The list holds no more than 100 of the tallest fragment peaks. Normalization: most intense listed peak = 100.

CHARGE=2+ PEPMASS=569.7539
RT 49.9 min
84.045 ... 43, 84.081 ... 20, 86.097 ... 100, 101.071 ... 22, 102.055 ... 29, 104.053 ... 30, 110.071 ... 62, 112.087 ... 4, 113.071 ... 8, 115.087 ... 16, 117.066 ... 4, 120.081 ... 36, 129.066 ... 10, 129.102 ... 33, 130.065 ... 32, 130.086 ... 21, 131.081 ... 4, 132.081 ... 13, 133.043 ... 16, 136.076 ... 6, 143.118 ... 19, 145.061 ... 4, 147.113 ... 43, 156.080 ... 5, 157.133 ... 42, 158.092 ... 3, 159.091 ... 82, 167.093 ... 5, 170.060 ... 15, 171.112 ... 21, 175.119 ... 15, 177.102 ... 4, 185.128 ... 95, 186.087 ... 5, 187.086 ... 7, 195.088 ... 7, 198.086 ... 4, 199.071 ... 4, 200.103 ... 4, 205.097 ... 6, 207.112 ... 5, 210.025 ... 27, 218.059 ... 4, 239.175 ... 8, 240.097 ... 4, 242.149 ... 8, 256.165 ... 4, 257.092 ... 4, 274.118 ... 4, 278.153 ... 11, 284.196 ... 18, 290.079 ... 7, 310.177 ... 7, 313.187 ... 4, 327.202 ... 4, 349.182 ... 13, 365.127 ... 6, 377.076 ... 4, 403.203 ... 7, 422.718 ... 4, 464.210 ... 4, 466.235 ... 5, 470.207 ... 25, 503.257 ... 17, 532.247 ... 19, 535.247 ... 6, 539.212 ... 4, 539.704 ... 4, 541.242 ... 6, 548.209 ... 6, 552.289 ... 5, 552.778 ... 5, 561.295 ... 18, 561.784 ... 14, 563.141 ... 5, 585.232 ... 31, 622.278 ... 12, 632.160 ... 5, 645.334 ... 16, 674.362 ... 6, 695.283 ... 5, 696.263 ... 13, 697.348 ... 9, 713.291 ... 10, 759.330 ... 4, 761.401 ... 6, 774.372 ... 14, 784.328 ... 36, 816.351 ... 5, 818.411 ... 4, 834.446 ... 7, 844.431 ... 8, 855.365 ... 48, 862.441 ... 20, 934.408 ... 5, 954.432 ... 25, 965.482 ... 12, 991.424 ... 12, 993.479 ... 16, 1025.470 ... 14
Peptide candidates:
1. FGC[+57.0215]EIENNR, very strong, 99%
Modifications: carbamidomethylation on C3
Elemental formula: C46H71N15O17S
Calculated mass: 1137.4873 Da
Precursor mass error: +5.2 ppm
Share of listed intensity explained: 22%
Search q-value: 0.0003
Protein's organism: Homo sapiens
Precursor neutral mass: 1137.493 Da
Residues whose order the peaks leave open: none
What each peak is: 84.045 (imm. E-H2O), 86.097 (imm. L/I), 102.055 (imm. E), 112.087 (imm. R-NH3), 120.081 (imm. F), 133.043 (imm. C(cam)), 158.092 (y1-NH3+), 175.119 (y1+), 177.102 (a2+), 187.086 (b2-H2O+), 205.097 (b2+), 365.127 (b3+), 403.203 (y3+), 532.247 (y4+), 645.334 (y5+), 774.372 (y6+), 934.408 (y7+), 991.424 (y8+)
Probable co-eluting peptide: QLRFESTMK/2 at m/z 570.30, with 147.113 (y1+), 242.149 (b2+), 278.153 (y2+), 466.235 (y4+), 674.362 (b5+), 862.441 (b7+), 993.479 (b8+)

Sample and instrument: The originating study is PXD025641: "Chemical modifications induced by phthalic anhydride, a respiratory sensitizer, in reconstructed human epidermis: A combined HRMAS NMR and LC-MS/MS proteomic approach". Sampled organism(s): Homo sapiens. Sample conditions: material: reconstructed human epidermis. Proteins were proteolysed with trypsin. Measured on Q Exactive HF.